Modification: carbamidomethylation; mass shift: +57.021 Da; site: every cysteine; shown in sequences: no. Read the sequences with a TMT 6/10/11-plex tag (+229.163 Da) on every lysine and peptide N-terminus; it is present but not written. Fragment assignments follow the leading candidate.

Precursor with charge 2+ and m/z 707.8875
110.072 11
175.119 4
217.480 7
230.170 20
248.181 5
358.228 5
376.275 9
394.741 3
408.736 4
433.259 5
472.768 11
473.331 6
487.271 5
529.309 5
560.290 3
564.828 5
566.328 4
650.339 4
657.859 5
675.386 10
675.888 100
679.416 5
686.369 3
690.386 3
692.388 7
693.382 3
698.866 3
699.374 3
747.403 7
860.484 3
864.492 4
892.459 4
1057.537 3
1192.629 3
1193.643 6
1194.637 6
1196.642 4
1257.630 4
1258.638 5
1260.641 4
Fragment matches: y1 +K (376.275), y6 (1057.537), b1 +Q (358.228), b2 +E (487.271), b3 +Y (650.339), b5 +LE (892.459), p-CH4SO(2+) (675.888), p-NH3(2+) (699.374), tag ion (230.170)
Possible identities: {"QEYLEM(+15.99)K": "90%"}
Chemical formula: C57[13C]8H105N11[15N]2O19S; Mass error: +1.8 ppm; Share of listed intensity explained: 49%; Cleavages seen: 5 of 6; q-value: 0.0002; From protein: E3 ubiquitin/ISG15 ligase TRIM25 (Trim25, Q6P7B3); Location: 242-248; Precursor neutral mass: 1413.760 Da; Residues whose order the peaks leave open: L4-E5

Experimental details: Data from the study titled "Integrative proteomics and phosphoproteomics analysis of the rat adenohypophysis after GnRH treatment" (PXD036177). Sample from Rattus norvegicus. Digestion was done with trypsin. For these measurements the instrument was Q Exactive HF and fragmentation was done by HCD.